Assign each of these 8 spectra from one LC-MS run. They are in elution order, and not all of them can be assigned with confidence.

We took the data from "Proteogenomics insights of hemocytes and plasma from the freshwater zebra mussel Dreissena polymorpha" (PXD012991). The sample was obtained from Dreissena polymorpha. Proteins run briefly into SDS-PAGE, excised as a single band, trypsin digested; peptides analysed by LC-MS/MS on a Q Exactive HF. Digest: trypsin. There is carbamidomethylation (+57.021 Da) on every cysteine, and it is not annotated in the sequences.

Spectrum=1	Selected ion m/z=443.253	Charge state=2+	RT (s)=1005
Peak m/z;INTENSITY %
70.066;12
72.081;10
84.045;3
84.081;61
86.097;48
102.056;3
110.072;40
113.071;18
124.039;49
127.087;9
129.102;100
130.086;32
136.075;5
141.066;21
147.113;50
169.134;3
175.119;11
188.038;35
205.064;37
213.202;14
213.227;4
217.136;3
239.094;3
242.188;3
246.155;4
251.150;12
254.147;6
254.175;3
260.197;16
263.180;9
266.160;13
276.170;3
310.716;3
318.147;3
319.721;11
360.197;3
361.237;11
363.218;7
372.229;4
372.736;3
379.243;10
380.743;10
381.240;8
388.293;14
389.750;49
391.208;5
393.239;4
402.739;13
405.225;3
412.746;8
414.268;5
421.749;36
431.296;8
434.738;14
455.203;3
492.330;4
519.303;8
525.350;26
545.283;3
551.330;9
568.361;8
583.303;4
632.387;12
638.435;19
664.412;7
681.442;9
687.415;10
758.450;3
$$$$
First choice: GM[+15.9949]LHK[+43.0058]LK
Assignment confidence: probable, 85%
Chemical formula: C38H68N12O10S
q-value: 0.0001
Protein's organism: Dreissena polymorpha
Observed mass: 884.491 Da
Order not shown by the fragments: G1-M2
Annotated peaks: 84.081 immonium K-NH3, 86.097 immonium L/I, 110.072 immonium H, 129.102 y1-H2O, 130.086 y1-NH3, 141.066 b2-CH4SO, 147.113 y1, 205.064 b2, 242.188 y2-H2O, 260.197 y2, 276.170 y4-NH3(2+), 318.147 b3, 391.208 b4-CH4SO, 414.268 y3-NH3, 431.296 y3, 434.738 p-NH3(2+), 455.203 b4, 551.330 y4-NH3, 568.361 y4, 664.412 y5-NH3, 681.442 y5

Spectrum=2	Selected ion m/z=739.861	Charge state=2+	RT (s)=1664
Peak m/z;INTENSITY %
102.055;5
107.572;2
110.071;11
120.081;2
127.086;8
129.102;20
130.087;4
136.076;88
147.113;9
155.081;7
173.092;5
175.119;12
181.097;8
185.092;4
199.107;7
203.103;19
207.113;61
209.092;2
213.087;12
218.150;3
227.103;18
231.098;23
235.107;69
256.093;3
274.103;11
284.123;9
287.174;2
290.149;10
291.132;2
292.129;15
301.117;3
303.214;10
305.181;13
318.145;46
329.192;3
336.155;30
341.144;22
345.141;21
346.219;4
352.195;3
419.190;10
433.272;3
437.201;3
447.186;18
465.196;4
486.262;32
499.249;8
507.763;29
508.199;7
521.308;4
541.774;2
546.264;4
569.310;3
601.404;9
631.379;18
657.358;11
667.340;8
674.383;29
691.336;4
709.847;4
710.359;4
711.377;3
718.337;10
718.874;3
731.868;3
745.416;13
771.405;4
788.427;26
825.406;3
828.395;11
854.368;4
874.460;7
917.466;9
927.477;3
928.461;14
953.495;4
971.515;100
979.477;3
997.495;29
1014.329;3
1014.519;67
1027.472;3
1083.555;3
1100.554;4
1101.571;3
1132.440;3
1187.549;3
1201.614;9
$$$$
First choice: YATEPENPTK[+43.0058]SAK
Assignment confidence: probable, 85%
Chemical formula: C63H99N17O24
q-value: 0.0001
Protein's organism: Dreissena polymorpha
Observed mass: 1477.707 Da
Order not shown by the fragments: Y1-A2, P8-K10
Annotated peaks: 102.055 immonium E, 129.102 y1-H2O, 130.087 y1-NH3, 136.076 immonium Y, 147.113 y1, 155.081 int(AT-H2O), 173.092 int(AT), 181.097 int(PT-H2O), 199.107 int(PT), 203.103 int(TE-CO), 207.113 a2, 209.092 int(EP-H2O), 213.087 int(TE-H2O), 218.150 y2, 227.103 int(EP), 231.098 int(TE), 235.107 b2, 287.174 y3-H2O, 305.181 y3, 318.145 b3-H2O, 336.155 b3, 341.144 int(PEN), 437.201 a4, 447.186 b4-H2O, 465.196 b4, 499.249 y9-NH3(2+), 507.763 y9(2+), 657.358 y6-NH3, 674.383 y6, 771.405 y7-NH3, 788.427 y7, 917.466 y8, 997.495 y9-NH3, 1014.519 y9

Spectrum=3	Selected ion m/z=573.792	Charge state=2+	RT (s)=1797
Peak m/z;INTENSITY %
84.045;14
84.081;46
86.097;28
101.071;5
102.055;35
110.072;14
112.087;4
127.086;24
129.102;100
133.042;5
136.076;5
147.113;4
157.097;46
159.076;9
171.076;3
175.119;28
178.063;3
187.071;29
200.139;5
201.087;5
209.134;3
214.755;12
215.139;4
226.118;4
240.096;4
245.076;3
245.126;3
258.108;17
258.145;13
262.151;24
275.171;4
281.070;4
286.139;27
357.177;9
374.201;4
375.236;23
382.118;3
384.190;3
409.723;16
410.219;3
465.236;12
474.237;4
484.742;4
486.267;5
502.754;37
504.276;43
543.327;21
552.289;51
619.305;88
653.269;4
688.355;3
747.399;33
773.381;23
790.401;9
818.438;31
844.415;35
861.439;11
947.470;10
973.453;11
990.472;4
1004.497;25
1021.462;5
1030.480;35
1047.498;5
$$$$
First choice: VGEAK[+43.0058]DELSR
Assignment confidence: probable, 85%
Chemical formula: C46H79N15O19
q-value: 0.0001
Protein's organism: Dreissena polymorpha
Observed mass: 1145.569 Da
Order not shown by the fragments: none
Annotated peaks: 84.045 immonium E-H2O, 86.097 immonium L/I, 102.055 immonium E, 112.087 immonium R-NH3, 129.102 a2, 157.097 b2, 159.076 int(GE-CO), 175.119 y1, 187.071 int(GE), 201.087 int(EA), 240.096 int(GEA-H2O), 245.076 int(DE), 245.126 y2-NH3, 258.108 int(GEA), 258.145 a3, 262.151 y2, 286.139 b3, 357.177 b4, 375.236 y3, 486.267 y4-H2O, 504.276 y4, 619.305 y5, 773.381 y6-NH3, 790.401 y6, 844.415 y7-NH3, 861.439 y7, 973.453 y8-NH3, 990.472 y8, 1030.480 y9-NH3, 1047.498 y9

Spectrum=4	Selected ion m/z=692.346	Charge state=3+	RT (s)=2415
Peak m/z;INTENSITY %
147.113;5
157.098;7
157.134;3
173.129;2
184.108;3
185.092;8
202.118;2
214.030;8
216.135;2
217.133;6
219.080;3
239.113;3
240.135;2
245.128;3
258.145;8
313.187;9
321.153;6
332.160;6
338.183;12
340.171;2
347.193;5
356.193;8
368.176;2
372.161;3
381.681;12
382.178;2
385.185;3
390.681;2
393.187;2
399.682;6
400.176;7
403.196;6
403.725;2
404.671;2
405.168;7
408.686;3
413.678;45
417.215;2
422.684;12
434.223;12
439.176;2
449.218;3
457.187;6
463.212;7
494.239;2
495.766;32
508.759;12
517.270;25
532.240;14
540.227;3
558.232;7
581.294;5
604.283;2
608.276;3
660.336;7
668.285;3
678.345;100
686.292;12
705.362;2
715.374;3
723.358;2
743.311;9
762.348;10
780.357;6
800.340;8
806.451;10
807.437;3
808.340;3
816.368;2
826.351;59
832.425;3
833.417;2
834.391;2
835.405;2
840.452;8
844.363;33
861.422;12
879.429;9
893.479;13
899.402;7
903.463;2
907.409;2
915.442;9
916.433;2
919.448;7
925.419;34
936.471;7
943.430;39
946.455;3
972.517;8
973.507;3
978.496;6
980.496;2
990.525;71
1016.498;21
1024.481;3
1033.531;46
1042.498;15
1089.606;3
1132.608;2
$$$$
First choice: no peptide assigned
Observed mass: 2074.016 Da

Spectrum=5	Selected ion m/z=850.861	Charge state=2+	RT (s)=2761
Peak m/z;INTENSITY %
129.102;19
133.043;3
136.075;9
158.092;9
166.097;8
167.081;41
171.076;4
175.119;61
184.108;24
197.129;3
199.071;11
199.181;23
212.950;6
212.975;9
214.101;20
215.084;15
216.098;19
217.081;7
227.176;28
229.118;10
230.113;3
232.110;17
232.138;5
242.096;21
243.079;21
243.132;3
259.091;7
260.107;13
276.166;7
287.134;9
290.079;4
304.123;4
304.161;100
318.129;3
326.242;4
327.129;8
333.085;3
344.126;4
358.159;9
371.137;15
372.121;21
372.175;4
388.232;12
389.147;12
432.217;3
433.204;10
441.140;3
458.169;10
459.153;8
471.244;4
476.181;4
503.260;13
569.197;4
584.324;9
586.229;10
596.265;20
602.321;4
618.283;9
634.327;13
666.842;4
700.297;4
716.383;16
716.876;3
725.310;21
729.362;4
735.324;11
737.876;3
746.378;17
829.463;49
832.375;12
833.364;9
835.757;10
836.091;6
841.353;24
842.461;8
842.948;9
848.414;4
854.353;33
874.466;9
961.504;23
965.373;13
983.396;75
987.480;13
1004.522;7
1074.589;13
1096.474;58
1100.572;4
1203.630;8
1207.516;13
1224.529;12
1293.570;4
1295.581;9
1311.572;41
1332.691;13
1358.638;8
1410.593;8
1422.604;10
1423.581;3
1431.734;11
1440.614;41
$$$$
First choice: QMESQIEEEYEER as its M+1 isotope
Assignment confidence: confident, 99%
Chemical formula: C69H106N18O30S
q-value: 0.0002
Protein's organism: Dreissena polymorpha
Observed mass: 1699.707 Da (M+1 peak)
Order not shown by the fragments: Q1-M2
Annotated peaks: 136.075 immonium Y, 158.092 y1-NH3, 175.119 y1, 199.071 int(ES-H2O), 216.098 int(SQ), 217.081 int(ES), 232.110 a2, 242.096 b2-H2O, 243.079 b2-NH3, 243.132 int(IE), 259.091 int(EE), 260.107 b2, 287.134 y2-NH3, 304.161 y2, 371.137 b3-H2O, 372.121 b3-NH3, 372.175 int(IEE), 389.147 b3, 433.204 y3, 458.169 b4-H2O, 459.153 b4-NH3, 476.181 b4, 586.229 b5-H2O, 596.265 y4, 700.297 b6-NH3, 725.310 y5, 841.353 p-H2O(2+), 854.353 y6, 983.396 y7, 1096.474 y8, 1207.516 y9-NH3, 1224.529 y9, 1293.570 y10-H2O, 1311.572 y10, 1422.604 y11-H2O, 1423.581 y11-NH3, 1440.614 y11

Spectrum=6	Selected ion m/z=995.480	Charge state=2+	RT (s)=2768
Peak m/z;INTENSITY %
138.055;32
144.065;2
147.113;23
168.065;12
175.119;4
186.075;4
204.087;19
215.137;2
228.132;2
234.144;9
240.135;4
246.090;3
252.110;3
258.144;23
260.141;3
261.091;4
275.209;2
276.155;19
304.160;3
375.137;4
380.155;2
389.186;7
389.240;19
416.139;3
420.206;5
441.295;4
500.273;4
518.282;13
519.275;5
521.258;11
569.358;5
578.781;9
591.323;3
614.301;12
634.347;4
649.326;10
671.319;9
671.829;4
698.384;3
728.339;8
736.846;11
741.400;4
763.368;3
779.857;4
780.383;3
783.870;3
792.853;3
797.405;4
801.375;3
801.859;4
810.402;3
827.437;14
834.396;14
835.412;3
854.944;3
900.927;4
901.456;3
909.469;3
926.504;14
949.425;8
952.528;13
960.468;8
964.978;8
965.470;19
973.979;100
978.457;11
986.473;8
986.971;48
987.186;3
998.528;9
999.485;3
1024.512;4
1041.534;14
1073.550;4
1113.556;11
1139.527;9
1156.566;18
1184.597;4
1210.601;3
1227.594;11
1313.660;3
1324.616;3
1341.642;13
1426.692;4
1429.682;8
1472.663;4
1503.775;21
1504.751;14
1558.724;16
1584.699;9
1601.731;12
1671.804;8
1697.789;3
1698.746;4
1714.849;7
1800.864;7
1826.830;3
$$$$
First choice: RK[+43.0058]LQEEVDDANMELEK
Assignment confidence: probable, 90%
Chemical formula: C81H136N24O32S
Protein's organism: Dreissena polymorpha
Observed mass: 1988.945 Da
Order not shown by the fragments: R1-L3
Annotated peaks: 147.113 y1, 246.090 int(NM), 258.144 y2-H2O, 261.091 int(ME), 276.155 y2, 389.240 y3, 416.139 int(DDAN), 441.295 b3, 500.273 y4-H2O, 518.282 y4, 569.358 b4, 578.781 b9(2+), 614.301 b10(2+), 649.326 y5, 671.319 b11(2+), 698.384 b5, 728.339 b12-NH3(2+), 736.846 b12(2+), 763.368 y6, 792.853 b13-NH3(2+), 801.375 b13(2+), 810.402 b6-NH3, 827.437 b6, 834.396 y7, 909.469 b7-NH3, 926.504 b7, 949.425 y8, 986.473 p-H2O(2+), 986.971 p-NH3(2+), 1024.512 b8-NH3, 1041.534 b8, 1139.527 b9-NH3, 1156.566 b9, 1227.594 b10, 1324.616 b11-NH3, 1341.642 b11, 1472.663 b12, 1584.699 b13-NH3, 1601.731 b13, 1697.789 b14-NH3, 1826.830 b15-NH3

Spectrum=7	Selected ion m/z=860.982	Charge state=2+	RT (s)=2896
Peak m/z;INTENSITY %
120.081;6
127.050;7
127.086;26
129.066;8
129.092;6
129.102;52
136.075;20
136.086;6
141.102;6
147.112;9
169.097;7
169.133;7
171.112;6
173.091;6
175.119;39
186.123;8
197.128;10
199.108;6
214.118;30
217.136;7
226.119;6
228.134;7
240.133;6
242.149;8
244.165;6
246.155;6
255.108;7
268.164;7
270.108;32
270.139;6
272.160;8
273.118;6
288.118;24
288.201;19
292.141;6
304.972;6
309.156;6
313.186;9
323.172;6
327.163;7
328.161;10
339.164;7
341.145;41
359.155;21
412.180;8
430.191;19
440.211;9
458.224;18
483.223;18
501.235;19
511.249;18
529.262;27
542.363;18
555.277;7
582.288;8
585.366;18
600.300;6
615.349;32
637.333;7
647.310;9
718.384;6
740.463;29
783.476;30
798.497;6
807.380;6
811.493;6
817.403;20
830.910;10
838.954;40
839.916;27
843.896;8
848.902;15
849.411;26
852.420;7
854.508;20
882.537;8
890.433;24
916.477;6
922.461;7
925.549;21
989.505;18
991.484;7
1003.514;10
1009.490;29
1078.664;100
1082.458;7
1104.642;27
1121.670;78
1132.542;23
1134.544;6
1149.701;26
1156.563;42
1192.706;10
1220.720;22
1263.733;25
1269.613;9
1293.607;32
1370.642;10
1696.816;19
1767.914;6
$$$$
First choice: ADTAVAAPVAAPTPAK[+43.0058]VK
Assignment confidence: probable, 85%
Chemical formula: C76H129N21O24
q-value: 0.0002
Observed mass: 1719.949 Da
Order not shown by the fragments: A1-T3, P8-V9, P12-T13, P14-V17
Annotated peaks: 129.102 y1-H2O, 147.112 y1, 240.133 int(AAP), 242.149 int(AVA), 268.164 int(APV), 270.108 b3-H2O, 272.160 int(TAV), 288.118 b3, 313.186 int(AVAA), 341.145 b4-H2O, 359.155 b4, 440.211 b5-H2O, 458.224 b5, 511.249 b6-H2O, 529.262 b6, 582.288 b7-H2O, 585.366 y5, 600.300 b7, 783.476 y7, 854.508 y8, 925.549 y9, 1104.642 y11-NH3, 1121.670 y11, 1192.706 y12, 1263.733 y13

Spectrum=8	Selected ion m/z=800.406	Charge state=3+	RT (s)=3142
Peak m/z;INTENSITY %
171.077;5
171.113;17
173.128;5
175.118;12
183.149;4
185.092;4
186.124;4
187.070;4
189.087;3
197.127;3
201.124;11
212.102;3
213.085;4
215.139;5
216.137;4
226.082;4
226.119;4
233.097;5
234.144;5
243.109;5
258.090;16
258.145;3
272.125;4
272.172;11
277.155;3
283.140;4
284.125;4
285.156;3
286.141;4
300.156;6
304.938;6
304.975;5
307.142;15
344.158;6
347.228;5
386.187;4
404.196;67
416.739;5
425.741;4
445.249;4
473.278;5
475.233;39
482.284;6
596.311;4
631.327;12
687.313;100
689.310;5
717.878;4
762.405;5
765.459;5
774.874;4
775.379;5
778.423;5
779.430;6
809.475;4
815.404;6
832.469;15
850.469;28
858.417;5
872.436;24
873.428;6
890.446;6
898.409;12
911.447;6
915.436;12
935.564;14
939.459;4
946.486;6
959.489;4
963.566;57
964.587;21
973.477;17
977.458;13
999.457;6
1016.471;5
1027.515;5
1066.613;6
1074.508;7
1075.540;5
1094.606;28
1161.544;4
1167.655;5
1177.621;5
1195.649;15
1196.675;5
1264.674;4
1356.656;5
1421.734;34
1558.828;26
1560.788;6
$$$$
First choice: VGEPRPITIMTSTTGK[+43.0058]PDAPCK
Assignment confidence: probable, 90%
Chemical formula: C101H171N29O34S2
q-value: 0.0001
Protein's organism: Dreissena polymorpha
Observed mass: 2398.196 Da
Order not shown by the fragments: V1-E3, P4-T8, S12-T13, P17-D18, C21-K22
Annotated peaks: 171.077 int(TS-H2O), 185.092 int(PD-CO), 187.070 int(GE), 189.087 int(TS), 197.127 int(IT-H2O), 213.085 int(PD), 215.139 int(IT), 233.097 int(MT), 258.090 int(PC), 258.145 a3, 284.125 int(GEP), 286.141 b3, 307.142 y2, 344.158 y6(2+), 386.187 y3-H2O, 404.196 y3, 416.739 b8-H2O(2+), 425.741 b8(2+), 473.278 b9-H2O(2+), 475.233 y4, 482.284 b9(2+), 687.313 y6, 762.405 b15-H2O(2+), 775.379 y14(2+), 832.469 b8-H2O, 850.469 b8, 858.417 y7, 873.428 y16-H2O(2+), 898.409 y8-NH3, 915.436 y8, 935.564 a9, 963.566 b9, 999.457 y9-NH3, 1016.471 y9, 1066.613 a10, 1094.606 b10, 1167.655 a11, 1177.621 b11-H2O, 1195.649 b11, 1264.674 b12-H2O